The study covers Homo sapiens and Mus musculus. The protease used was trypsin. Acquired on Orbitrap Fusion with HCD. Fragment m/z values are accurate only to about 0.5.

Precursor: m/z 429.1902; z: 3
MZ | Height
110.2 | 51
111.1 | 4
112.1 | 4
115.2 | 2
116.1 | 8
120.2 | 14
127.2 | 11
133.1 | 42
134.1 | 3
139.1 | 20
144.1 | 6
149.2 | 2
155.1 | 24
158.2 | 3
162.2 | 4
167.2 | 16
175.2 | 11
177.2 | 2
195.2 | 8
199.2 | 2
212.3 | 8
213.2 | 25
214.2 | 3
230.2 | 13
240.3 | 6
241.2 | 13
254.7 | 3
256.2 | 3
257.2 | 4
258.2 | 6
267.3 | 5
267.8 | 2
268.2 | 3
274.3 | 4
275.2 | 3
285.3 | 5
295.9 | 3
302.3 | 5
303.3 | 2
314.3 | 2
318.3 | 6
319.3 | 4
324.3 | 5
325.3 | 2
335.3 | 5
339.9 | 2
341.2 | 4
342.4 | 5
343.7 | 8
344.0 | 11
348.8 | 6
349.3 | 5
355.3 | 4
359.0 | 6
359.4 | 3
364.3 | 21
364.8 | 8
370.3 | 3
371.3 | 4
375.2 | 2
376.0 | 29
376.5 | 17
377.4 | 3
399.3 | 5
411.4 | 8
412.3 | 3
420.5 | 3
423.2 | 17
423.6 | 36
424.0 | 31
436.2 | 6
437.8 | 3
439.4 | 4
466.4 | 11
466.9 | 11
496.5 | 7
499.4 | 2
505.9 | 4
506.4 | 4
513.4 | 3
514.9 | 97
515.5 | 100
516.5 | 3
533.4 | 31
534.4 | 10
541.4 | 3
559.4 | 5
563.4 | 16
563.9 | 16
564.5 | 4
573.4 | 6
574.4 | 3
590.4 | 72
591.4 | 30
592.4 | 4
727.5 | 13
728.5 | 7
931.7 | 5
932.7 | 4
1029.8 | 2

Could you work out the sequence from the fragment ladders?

The precursor has m/z 429.1902 and charge 3+, which gives a neutral mass of 1284.549 Da.

y-ion series, C-terminus onward, starting at 19.018 (water plus a proton):
y1 175.2: +156.2 = R
y2 335.3: +160.1 = C(+57.02)
y3 436.2: +100.9 = T
y4 533.4: +97.2 = P
y5 590.4: +57.0 = G
y6 727.5: +137.1 = H
y8 931.7: +204.2 = possibly F + G, or G + M(+15.99)
MH+ minus the last y ion: 353.9 = a gap (residues unknown)

From a start of one proton (1.007), the b ions read from the N-terminal end:
b2 258.2: +257.2 = possibly A + W, or C(+57.02) + P, or E + K/Q, or R + T
b3 355.3: +97.1 = P
b5 559.4: +204.1 = possibly F + G, or G + M(+15.99)

Together the steps give [257.2 Da]P[204.1 Da]HGPTC[+57.0215]R, with each open stretch written as its mass.

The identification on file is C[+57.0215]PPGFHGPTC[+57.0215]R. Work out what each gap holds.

The gap of 257.2 is C[+57.0215]P, calculated 257.083.
The gap of 204.1 is GF, calculated 204.090.
The peptide's calculated mass is 1284.549 Da.

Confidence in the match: 99%
Fragment ions: 175.2 [y1], 335.3 [y2], 436.2 [y3], 533.4 [y4], 590.4 [y5], 727.5 [y6], 364.3 [y6(2+)], 931.7 [y8], 466.4 [y8(2+)], 514.9 [y9(2+)], 343.7 [y9(3+)], 563.4 [y10(2+)], 376.0 [y10(3+)], 258.2 [b2], 355.3 [b3], 559.4 [b5], 240.3 [b2-18], 133.1 [a1], 230.2 [a2], 423.6 [prec-18(3+)], 110.2 [Imm-H], 120.2 [Imm-F], 534.4 [y4+i], 591.4 [y5+i], 728.5 [y6+i], 932.7 [y8+i]